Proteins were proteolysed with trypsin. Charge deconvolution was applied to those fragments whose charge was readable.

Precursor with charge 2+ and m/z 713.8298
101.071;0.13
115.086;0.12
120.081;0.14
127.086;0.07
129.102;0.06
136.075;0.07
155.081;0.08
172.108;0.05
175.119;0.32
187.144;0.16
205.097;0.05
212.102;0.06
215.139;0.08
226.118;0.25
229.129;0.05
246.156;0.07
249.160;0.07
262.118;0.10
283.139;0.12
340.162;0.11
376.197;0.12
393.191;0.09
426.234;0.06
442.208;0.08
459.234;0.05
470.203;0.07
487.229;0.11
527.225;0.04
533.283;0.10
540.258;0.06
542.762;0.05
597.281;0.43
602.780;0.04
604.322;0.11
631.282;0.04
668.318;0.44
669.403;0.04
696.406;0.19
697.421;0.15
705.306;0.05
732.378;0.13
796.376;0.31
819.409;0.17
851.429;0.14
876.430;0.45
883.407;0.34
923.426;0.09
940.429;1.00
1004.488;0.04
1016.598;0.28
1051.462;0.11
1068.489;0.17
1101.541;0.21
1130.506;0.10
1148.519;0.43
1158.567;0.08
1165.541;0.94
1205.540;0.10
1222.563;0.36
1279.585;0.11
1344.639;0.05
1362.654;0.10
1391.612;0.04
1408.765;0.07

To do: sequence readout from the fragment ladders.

For the precursor at m/z 713.8298 in charge state 2+, the neutral mass is 1425.645 Da.

y series from the C-terminal end, starting value H2O + H+ (19.018):
y1 175.119: +156.101 = R
y2 246.156: +71.037 = A
y3 393.191: +147.035 = M(+15.99)
y4 540.258: +147.067 = F
y5 597.281: +57.023 = G
y6 668.318: +71.037 = A
y7 796.376: +128.058 = Q
y8 883.407: +87.031 = S
y9 940.429: +57.022 = G
y10 1068.489: +128.060 = Q
y11 1165.541: +97.052 = P
y12 1222.563: +57.022 = G
y13 1279.585: +57.022 = G
Step from the final y ion to the whole peptide (MH+): 147.07 = F

b-ion series, N-terminus onward, starting at 1.007 (a proton):
b2 205.097: +204.090 = a gap consistent with F + G
b3 262.118: +57.021 = G
b5 487.229: +225.111 = a gap consistent with P + Q
b7 631.282: +144.053 = a gap consistent with G + S

This spectrum was matched to FGGPQGSQAGFM[Oxidation]AR, which has a computed mass of 1425.646 Da.

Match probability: 99%
What each peak is:
ion	m/z
y1	175.119
y2	246.156
y3	393.191
y4	540.258
y5	597.281
y6	668.318
y7	796.376
y8	883.407
y8^2	442.208
y9	940.429
y10	1068.489
y11	1165.541
y12	1222.563
y13	1279.585
b2	205.097
b3	262.118
b5	487.229
b7	631.282
y2-NH3	229.129
y5-CH4SO	533.283
y6-CH4SO	604.322
y7-CH4SO	732.378
y8-CH4SO	819.409
y9-CH4SO	876.430
y10-CH4SO	1004.488
y10-NH3	1051.462
y11-CH4SO	1101.541
y11-NH3	1148.519
y12-CH4SO	1158.567
y12-NH3	1205.540
y12-H2O^2	602.780
b5-NH3	470.203
b6-NH3	527.225
a5	459.234
internal-GP-CO	127.086
internal-GP	155.081
internal-GGP	212.102
internal-PQ	226.118
internal-GPQ	283.139
internal-GGPQ	340.162
imm. Q	101.071
imm. F	120.081